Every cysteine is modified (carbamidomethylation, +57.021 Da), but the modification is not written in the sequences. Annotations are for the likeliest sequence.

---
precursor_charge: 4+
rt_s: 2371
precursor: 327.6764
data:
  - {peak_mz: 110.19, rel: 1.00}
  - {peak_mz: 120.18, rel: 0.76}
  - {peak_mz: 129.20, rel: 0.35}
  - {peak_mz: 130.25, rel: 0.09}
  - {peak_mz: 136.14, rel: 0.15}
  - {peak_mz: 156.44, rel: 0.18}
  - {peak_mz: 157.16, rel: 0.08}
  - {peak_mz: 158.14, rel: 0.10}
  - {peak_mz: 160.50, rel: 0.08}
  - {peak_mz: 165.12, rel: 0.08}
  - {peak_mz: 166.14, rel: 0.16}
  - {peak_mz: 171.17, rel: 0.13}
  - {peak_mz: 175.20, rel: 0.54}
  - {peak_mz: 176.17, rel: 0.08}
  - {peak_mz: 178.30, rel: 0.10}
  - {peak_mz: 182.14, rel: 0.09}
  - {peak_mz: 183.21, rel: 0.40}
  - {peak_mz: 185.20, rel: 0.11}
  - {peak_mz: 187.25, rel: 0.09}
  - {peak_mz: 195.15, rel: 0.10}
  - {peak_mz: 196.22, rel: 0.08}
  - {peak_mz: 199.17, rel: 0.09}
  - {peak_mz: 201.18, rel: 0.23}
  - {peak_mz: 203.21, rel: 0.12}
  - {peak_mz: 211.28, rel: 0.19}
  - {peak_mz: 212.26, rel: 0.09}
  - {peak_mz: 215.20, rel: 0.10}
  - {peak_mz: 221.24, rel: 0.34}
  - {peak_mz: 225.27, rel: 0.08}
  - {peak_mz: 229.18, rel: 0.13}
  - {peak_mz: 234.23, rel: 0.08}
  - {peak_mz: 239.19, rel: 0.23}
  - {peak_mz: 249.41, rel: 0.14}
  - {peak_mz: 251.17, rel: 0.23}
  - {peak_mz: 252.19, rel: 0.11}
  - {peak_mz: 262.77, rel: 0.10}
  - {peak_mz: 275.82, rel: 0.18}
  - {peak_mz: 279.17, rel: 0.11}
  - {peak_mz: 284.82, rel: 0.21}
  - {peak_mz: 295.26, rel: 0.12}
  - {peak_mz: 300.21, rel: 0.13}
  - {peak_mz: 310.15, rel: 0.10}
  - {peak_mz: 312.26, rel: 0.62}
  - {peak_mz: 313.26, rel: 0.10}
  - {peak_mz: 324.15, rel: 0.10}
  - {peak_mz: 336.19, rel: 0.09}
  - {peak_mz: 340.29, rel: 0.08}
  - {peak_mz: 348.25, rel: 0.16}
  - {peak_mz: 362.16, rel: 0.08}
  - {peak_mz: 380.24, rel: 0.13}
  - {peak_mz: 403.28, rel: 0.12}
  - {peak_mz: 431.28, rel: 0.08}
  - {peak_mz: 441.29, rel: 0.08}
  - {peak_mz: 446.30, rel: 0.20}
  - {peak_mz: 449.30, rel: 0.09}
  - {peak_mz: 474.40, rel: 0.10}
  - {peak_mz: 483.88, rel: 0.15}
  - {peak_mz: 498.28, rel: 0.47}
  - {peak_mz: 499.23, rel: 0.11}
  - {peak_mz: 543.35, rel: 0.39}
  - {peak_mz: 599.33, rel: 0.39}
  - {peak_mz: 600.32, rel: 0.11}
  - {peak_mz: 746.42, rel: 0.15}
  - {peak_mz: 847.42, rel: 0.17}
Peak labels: 175.20 = y_1 +R, 312.26 = y_2 +H, 441.29 = y_3 +E, 221.24 = y_3++, 498.28 = y_4 +G, 599.33 = y_5 +T, 300.21 = y_5++, 746.42 = y_6 +F, 847.42 = y_7 +T, 211.28 = b_2 +IP, 158.14 = y_1-NH3, 183.21 = a_2, 110.19 = Imm-H, 120.18 = Imm-F, 499.23 = y_4 isotope, 600.32 = y_5 isotope
Candidate sequences: {"IPIHTFTGEHR": "99%"}
Modifications: none
Monoisotopic mass: 1306.6782 Da
Order not shown by the fragments: I1-P2, I3-H4

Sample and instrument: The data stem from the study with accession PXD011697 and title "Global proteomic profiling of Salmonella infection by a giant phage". Sample organism: Salmonella phage SPN3US. Recorded for this sample: material: cells; medium: M9CA medium with glucose. The proteins had been digested by trypsin. Instrument used: Orbitrap Fusion Lumos. Fragment m/z values are accurate only to about 0.5.